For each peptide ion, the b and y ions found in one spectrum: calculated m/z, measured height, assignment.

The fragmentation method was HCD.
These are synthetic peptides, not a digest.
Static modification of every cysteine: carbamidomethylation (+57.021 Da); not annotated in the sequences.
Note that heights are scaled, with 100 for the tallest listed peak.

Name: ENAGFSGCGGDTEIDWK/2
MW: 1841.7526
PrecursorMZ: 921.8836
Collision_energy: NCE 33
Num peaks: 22
147.113 26 y1
244.093 40 b2
315.130 11 b3
333.192 100 y2
372.151 16 b4
448.219 58 y3
519.220 8 b5
561.303 36 y4
606.252 2 b6
662.777 2 y12++
663.273 2 b7
690.346 18 y5
791.393 32 y6
823.304 2 b8
963.442 20 y8
1020.463 60 y9
1180.494 20 y10
1237.515 51 y11
1324.547 55 y12
1471.616 10 y13
1528.637 9 y14
1599.674 1 y15

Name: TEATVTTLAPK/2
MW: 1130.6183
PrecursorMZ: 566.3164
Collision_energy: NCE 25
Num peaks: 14
231.098 78 b2
244.166 17 y2
302.135 23 b3
315.203 10 y3
403.182 10 b4
428.287 2 y4
451.271 1 y9++
502.251 3 b5
529.334 6 y5
630.382 37 y6
729.451 26 y7
830.498 38 y8
901.535 100 y9
1030.578 3 y10

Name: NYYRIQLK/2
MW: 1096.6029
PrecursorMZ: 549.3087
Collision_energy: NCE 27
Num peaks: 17
147.113 51 y1
260.197 43 y2
278.114 25 b2
388.255 5 y3
410.756 11 y6++
419.714 20 b6++
441.177 7 b3
476.256 4 b7++
492.287 45 y7++
501.340 8 y4
597.278 16 b4
657.441 16 y5
710.362 21 b5
820.504 100 y6
838.421 80 b6
951.505 76 b7
983.567 14 y7

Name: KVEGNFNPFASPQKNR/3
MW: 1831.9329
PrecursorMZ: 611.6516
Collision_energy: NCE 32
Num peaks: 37
175.119 9 y1
228.171 10 b2
273.161 1 y4++
289.162 10 y2
321.688 33 y5++
338.177 2 b6++
357.213 11 b3
365.204 23 y6++
395.198 31 b7++
400.722 8 y7++
414.235 2 b4
417.257 8 y3
443.725 19 b8++
474.257 4 y8++
517.259 3 b9++
522.783 59 y9++
528.278 11 b5
545.315 7 y4
552.777 3 b10++
579.804 11 y10++
596.293 2 b11++
642.368 89 y5
653.339 7 y11++
675.346 23 b6
710.360 5 y12++
729.400 78 y6
738.871 23 y13++
789.389 96 b7
800.437 100 y7
803.392 64 y14++
852.926 33 y15++
947.506 22 y8
1033.510 5 b9
1044.558 55 y9
1104.547 4 b10
1158.601 6 y10
1191.579 3 b11

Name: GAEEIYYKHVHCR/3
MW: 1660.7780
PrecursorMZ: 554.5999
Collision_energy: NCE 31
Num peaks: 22
129.066 42 b2
175.119 7 y1
236.608 4 y3++
258.108 18 b3
286.142 4 y4++
335.150 10 y2
354.672 16 y5++
387.151 16 b4
418.719 17 y6++
472.209 33 y3
500.251 46 y7++
546.261 2 b9++
571.277 26 y4
581.782 100 y8++
638.324 75 y9++
702.846 70 y10++
708.336 55 y5
767.367 65 y11++
802.886 2 y12++
836.431 16 y6
999.494 9 y7
1162.557 5 y8

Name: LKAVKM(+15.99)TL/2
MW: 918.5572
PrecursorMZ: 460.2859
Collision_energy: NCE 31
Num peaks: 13
132.102 39 y1
233.150 23 y2
242.186 37 b2
313.223 18 b3
380.185 32 y3
394.739 23 b7++
403.744 54 y7++
412.292 9 b4
508.280 55 y4
607.348 21 y5
678.385 100 y6
788.470 7 b7
806.480 27 y7

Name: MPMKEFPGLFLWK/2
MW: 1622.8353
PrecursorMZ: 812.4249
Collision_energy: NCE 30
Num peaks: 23
147.113 32 y1
229.101 34 b2
333.192 83 y2
360.141 52 b3
446.276 28 y3
488.236 35 b4
589.790 10 b10++
593.345 26 y4
617.279 37 b5
632.858 34 y10++
698.378 18 y11++
746.905 92 y12++
763.450 9 y6
764.347 40 b6
860.503 100 y7
1007.571 58 y8
1031.505 19 b9
1136.614 73 y9
1178.574 32 b10
1264.709 43 y10
1291.658 55 b11
1395.749 37 y11
1492.802 11 y12